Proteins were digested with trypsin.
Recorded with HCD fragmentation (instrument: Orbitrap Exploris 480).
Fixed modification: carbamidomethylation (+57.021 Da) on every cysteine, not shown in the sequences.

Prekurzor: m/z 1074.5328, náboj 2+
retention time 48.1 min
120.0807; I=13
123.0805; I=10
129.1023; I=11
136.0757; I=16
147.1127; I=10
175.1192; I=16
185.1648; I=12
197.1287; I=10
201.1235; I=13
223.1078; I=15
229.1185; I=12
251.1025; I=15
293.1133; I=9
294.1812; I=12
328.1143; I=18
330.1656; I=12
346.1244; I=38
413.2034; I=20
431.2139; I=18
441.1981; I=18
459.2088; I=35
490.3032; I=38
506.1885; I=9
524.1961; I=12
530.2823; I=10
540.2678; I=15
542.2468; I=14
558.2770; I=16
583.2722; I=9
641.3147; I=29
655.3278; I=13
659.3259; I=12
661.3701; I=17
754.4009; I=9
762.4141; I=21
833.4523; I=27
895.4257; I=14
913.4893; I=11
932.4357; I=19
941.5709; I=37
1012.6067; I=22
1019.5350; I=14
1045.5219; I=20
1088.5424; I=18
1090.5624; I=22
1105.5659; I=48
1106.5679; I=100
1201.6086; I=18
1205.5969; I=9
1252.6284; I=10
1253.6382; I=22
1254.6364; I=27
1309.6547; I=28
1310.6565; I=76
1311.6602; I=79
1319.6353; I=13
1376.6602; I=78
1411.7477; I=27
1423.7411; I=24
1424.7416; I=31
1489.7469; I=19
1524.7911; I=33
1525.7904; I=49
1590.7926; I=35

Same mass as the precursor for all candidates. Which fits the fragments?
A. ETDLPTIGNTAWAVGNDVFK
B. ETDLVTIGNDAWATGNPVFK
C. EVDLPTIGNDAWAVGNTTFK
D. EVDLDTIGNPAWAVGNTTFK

B. For the b and y ions, the match counts are 5 for A, 17 for B, 4 for C and 3 for D.

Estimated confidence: 0.99
Identified fragments: 147.1127: y1, 294.1812: y2, 490.3032: y4, 661.3701: y6, 762.4141: y7, 833.4523: y8, 1019.5350: y9, 1090.5624: y10, 1205.5969: y11, 1319.6353: y12, 1376.6602: y13, 1489.7469: y14, 1590.7926: y15, 346.1244: b3, 459.2088: b4, 558.2770: b5, 659.3259: b6, 129.1023: y1-H2O, 328.1143: b3-H2O, 441.1981: b4-H2O, 540.2678: b5-H2O, 641.3147: b6-H2O, 754.4009: b7-H2O, 431.2139: a4, 530.2823: a5, 330.1656: int TDL, 120.0807: immonium F
Likely interfering peptide: YEEDNSPLGVIGSFTYTEK (2+), giving 293.1133: b2, 932.4357: y8, 1045.5219: y9, 1201.6086: y11, 1411.7477: y13